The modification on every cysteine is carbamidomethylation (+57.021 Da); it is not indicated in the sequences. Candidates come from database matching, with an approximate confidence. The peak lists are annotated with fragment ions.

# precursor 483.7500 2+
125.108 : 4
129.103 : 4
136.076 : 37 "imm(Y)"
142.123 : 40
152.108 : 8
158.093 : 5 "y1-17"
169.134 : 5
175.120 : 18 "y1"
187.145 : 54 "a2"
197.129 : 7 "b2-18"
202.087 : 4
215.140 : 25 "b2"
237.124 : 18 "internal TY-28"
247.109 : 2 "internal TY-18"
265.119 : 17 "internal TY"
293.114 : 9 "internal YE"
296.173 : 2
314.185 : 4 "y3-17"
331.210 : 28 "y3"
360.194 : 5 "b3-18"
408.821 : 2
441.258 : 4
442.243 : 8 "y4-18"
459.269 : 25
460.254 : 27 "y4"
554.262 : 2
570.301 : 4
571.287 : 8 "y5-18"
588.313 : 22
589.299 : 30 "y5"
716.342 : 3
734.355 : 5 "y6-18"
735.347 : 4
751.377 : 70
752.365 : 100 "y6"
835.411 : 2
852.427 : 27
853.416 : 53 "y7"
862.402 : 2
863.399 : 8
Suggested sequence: ITYEQ(deam)GVR
Confidence in the match: 90%
Runners-up: ITYEQGVR at M+1 (5%)
Deamidation and a 13C precursor both add about 1 Da.
Chemical formula: C42H67N11O15
Theoretical neutral mass: 965.4818 Da
Precursor mass error: +3.8 ppm
Observed mass: 965.485 Da
Residues whose order the peaks leave open: G6-V7

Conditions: Organism: Homo sapiens. The proteins were cleaved with trypsin. Fragmentation | HCD.